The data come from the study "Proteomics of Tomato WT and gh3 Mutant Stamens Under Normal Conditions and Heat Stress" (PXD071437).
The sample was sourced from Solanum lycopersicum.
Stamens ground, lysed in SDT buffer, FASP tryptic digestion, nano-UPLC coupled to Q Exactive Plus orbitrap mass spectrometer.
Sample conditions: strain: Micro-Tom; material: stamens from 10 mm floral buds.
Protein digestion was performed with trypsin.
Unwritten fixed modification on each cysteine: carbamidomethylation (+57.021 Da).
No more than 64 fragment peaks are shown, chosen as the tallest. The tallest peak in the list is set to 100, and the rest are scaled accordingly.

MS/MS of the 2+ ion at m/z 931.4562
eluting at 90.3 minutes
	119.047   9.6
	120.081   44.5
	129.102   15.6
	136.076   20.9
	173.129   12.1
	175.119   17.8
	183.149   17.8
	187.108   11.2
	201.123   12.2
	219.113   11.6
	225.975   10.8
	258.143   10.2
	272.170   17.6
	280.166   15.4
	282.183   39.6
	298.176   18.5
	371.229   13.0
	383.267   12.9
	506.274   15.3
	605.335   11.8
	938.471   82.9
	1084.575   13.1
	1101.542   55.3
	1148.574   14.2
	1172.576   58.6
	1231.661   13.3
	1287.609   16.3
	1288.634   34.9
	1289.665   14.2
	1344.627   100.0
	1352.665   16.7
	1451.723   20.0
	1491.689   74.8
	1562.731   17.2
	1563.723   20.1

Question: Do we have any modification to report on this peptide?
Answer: No modifications to list.

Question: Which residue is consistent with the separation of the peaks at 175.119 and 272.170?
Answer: Observed difference: 97.051. Matching residue: proline (P). Residue mass: 97.053.

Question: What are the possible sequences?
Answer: VSIAFGDAYGFEVYAPR, probability 0.99

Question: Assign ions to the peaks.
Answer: 175.119 y1 | 272.170 y2 | 506.274 y4 | 605.335 y5 | 938.471 y8 | 1101.542 y9 | 1172.576 y10 | 1287.609 y11 | 1344.627 y12 | 1491.689 y13 | 1562.731 y14 | 187.108 b2 | 371.229 b4 | 282.183 b3-H2O | 173.129 SI-CO internal | 201.123 SI internal | 219.113 AF internal | 120.081 imm(F) | 136.076 imm(Y) | 1563.723 y14 M+1

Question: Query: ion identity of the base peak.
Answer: The signal at m/z 1344.627 is annotated y12: the last 12 residues (GDAYGFEVYAPR), charge 1+.

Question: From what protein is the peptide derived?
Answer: Uncharacterized protein (A0A3Q7EQ62), residues 64 to 80.